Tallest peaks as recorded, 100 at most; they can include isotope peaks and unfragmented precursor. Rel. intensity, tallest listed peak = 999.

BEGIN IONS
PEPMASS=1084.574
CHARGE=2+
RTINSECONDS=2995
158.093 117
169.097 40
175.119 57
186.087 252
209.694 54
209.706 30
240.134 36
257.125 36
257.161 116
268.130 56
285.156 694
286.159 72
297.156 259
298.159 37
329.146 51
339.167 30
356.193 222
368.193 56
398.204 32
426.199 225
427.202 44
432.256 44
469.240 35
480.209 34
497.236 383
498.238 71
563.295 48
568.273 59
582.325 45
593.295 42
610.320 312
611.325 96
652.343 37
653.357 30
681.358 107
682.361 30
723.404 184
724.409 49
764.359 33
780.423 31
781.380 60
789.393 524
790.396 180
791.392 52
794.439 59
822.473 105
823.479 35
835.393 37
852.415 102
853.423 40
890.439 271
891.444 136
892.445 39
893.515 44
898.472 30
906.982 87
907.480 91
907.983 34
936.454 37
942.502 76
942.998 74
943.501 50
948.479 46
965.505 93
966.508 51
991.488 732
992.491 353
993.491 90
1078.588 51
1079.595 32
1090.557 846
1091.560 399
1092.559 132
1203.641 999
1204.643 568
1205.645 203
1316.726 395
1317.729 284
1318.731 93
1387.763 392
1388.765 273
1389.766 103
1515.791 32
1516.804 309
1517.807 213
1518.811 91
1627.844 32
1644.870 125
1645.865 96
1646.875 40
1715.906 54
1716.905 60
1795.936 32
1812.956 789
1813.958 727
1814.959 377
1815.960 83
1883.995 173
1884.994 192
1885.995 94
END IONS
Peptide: NAVAPAQEAIIVTTPEMSAVR 99%
Theoretical neutral mass: 2167.1307 Da | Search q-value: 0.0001 | Protein's organism: Synechocystis sp. | Observed mass: 2167.133 Da | Residues whose order the peaks leave open: N1-A2, P15-E16, S18-V20
Interpreted peaks: y11 (1203.641), y10 (1090.557), y17 (1812.956), y9 (991.488), y17 isotope (1813.958), b3 (285.156), y11 isotope (1204.643), y7 (789.393), y10 isotope (1091.560), y12 (1316.726), y13 (1387.763), int(PAQEA) (497.236), y17 2nd isotope (1814.959), y9 isotope (992.491), int(PAQEAI) (610.320), y14 (1516.804), y12 isotope (1317.729), y13 isotope (1388.765), y8 (890.439), int(PAQ) (297.156), b2 (186.087), int(PAQE) (426.199), b4 (356.193), y14 isotope (1517.807), y11 2nd isotope (1205.645), y18 isotope (1884.994), y7 isotope (790.396), y18 (1883.995), y8 isotope (891.444), y10 2nd isotope (1092.559), y15 (1644.870), a2 (158.093), a3 (257.161), y13 2nd isotope (1389.766), b9 (852.415), int(PAQEAI) isotope (611.325), y15 isotope (1645.865), y18 2nd isotope (1885.995), b10 (965.505), y12 2nd isotope (1318.731), y14 2nd isotope (1518.811), y17 2+ isotope (907.480), y9 2nd isotope (993.491), y17 2+ (906.982), y17 3rd isotope (1815.960), y18 2+ (942.502), y18 2+ isotope (942.998), b3 isotope (286.159), int(PAQEA) isotope (498.238), y16 isotope (1716.905), b8 (781.380), y1 (175.119), int(APAQ) (368.193), b3-NH3 (268.130), y16 (1715.906), y7 2nd isotope (791.392), int(AQE) (329.146), b11 (1078.588), b10 isotope (966.508), y18 2+ 2nd isotope (943.501), y5 (563.295), b10-NH3 (948.479), y4 (432.256), int(PAQE) isotope (427.202), b9 isotope (853.423), int(AP) (169.097), y15 2nd isotope (1646.875), y8 2nd isotope (892.445), int(PAQ) isotope (298.159), b7 (652.343), b9-NH3 (835.393), int(APA) (240.134), y17 2+ 2nd isotope (907.983), b8-NH3 (764.359), b11 isotope (1079.595), y17-NH3 (1795.936), y15-NH3 (1627.844), b4-NH3 (339.167), y17-NH3 2+ (898.472)

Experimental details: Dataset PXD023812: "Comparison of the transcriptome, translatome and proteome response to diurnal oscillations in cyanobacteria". This one is from Synechocystis sp. PCC 6803 substr. GT-I. Experimental condition: strain: PCC 6803 substrain GT-I; material: cells; medium: BG-11; setting: turbidostat photobioreactor, artificial day-night light regime, 7% CO2. The enzyme used for digestion was trypsin. Spectra were acquired by HCD fragmentation; the instrument was Q Exactive HF.